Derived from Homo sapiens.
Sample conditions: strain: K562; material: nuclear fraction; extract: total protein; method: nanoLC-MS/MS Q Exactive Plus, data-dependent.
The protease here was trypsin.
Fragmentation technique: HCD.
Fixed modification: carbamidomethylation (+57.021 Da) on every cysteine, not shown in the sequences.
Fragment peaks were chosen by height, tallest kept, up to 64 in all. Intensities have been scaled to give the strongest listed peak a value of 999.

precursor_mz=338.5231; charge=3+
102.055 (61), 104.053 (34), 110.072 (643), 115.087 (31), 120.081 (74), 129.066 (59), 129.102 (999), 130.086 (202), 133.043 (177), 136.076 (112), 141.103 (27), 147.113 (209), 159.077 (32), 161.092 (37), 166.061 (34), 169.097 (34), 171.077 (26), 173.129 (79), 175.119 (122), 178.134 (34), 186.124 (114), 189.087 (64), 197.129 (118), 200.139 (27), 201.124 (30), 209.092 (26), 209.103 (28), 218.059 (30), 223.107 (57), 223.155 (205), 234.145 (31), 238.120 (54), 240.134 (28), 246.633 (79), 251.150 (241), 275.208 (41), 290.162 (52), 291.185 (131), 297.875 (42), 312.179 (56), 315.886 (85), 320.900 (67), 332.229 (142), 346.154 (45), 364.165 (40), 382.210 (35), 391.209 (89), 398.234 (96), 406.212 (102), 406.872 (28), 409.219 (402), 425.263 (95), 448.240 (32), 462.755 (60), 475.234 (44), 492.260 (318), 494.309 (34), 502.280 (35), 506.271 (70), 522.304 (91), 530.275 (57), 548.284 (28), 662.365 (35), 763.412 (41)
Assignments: y1 +K (147.113), y2 +K (275.208), y3 +G (332.229), y4 +C (492.260), y4²⁺ (246.633), y6 +GL (662.365), y7 +T (763.412), y7²⁺ (382.210), b2 +HI (251.150), b4 +TG (409.219), b5 +L (522.304), y1-H2O (129.102), y1-NH3 (130.086), y4-NH3 (475.234), y4-NH3²⁺ (238.120), b4-H2O (391.209), a2 (223.155), a5 (494.309), internal TG (159.077), internal GK (186.124), internal CG (218.059), internal CGK (346.154), immonium H (110.072), immonium C(cam) (133.043)
Candidates, best first:
#1 HITGLCGKK: 99%
Modifications: only the fixed ones | Chemical formula: C43H76N14O12S | Theoretical neutral mass: 1012.5488 Da | Share of listed intensity explained: 66% | Bond coverage: 7 of 8 | Protein: Small ribosomal subunit protein bS18m (MRPS18C, Q9Y3D5) | Location: 95-103 | Species: Homo sapiens | Measured neutral mass: 1012.547 Da | Order not shown by the fragments: H1-I2